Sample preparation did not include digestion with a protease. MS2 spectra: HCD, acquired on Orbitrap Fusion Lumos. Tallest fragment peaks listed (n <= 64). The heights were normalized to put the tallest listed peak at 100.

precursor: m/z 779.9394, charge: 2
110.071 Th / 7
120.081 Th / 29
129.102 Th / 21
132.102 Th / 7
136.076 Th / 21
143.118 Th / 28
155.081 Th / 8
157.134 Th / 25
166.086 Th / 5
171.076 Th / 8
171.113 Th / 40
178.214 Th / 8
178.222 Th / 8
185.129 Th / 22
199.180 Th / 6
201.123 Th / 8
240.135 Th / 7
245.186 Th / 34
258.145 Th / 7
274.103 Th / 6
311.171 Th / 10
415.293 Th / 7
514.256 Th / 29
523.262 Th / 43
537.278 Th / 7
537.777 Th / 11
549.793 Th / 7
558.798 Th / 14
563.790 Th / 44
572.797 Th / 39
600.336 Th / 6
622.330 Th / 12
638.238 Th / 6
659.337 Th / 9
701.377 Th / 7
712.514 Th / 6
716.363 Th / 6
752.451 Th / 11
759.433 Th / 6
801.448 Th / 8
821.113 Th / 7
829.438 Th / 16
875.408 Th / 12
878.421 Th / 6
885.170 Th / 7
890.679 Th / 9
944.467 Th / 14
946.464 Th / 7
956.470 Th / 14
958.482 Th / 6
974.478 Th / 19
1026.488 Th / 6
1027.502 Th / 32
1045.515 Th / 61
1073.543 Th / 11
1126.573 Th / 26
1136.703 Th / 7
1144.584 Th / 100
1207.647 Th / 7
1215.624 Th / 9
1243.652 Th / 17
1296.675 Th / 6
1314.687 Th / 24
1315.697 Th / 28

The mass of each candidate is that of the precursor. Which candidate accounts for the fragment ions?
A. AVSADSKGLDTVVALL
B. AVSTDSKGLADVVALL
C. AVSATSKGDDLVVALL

Selected: A, AVSADSKGLDTVVALL. b and y ions matched: 16 for A, 12 for B and 12 for C.

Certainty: 0.99
Fragment assignments:
132.102,y1
143.118,a2
157.134,AL-CO internal
171.113,b2
185.129,AL internal
201.123,TV internal
240.135,b3-H2O
245.186,y2
258.145,b3
274.103,SAD internal
311.171,b4-H2O
415.293,y4
514.256,b11-H2O(2+)
523.262,b11(2+)
563.790,b12-H2O(2+)
572.797,b12(2+)
622.330,b13(2+)
659.337,b7
716.363,b8
801.448,a9
829.438,b9
944.467,b10
1027.502,b11-H2O
1045.515,b11
1126.573,b12-H2O
1144.584,b12
1243.652,b13
1296.675,b14-H2O
1314.687,b14
1315.697,b14+i